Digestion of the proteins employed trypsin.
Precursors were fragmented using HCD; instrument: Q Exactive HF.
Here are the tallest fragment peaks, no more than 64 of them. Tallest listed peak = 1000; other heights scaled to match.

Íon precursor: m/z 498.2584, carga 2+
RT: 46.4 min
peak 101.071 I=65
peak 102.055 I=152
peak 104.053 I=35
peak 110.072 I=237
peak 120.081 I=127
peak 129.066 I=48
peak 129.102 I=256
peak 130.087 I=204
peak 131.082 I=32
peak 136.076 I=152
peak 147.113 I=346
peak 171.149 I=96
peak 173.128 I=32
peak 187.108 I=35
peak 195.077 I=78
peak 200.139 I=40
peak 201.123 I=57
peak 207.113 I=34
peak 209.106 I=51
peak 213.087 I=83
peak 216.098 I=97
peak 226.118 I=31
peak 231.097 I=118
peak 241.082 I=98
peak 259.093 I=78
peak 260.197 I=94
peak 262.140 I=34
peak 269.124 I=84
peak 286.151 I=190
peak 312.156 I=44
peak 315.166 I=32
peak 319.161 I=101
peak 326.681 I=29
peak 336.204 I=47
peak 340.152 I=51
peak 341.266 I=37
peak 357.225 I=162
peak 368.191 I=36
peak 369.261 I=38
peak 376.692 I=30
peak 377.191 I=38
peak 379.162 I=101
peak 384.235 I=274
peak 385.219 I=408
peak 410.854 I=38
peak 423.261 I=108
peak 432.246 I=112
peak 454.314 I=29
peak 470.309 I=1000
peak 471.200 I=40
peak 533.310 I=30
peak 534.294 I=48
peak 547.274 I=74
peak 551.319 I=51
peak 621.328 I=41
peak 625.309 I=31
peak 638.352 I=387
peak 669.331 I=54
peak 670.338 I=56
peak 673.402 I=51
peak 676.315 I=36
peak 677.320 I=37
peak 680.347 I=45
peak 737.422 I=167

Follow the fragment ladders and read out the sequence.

A precursor at m/z 498.2584 with charge 2+ means a neutral mass of 994.502 Da.

y series, read from the C-terminus, beginning at water plus a proton (19.018):
y1 147.113: +128.095 = K
y2 260.197: +113.084 = L/I
y3 423.261: +163.064 = Y
y4 551.319: +128.058 = Q
y5 638.352: +87.033 = S
y6 737.422: +99.070 = V
The last y ion falls 258.09 short of MH+, which corresponds to maybe E + E

Result: (258.09 Da)VSQYLK, incomplete where a mass is shown. Read L as L or I.

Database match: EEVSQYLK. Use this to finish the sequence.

Gap 258.09 -> EE (258.085)
Calculated mass 994.497 Da; observed 994.502 Da.

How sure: confident, 99%
Assignments:
101.071 → Q immonium
102.055 → a1
129.102 → y1-H2O
130.087 → y1-NH3
136.076 → Y immonium
147.113 → y1
231.097 → a2
241.082 → b2-H2O
259.093 → b2
260.197 → y2
315.166 → internal VSQ
340.152 → b3-H2O
379.162 → internal SQY
423.261 → y3
533.310 → y4-H2O
534.294 → y4-NH3
551.319 → y4
621.328 → y5-NH3
638.352 → y5
737.422 → y6
Probable co-eluting peptide: VVHAFDM(ox)EDLGDK, charge 3, m/z 497.90; its peaks: y2 262.140, y3 319.161, b3 336.204, y4 432.246, y5 547.274, y6 676.315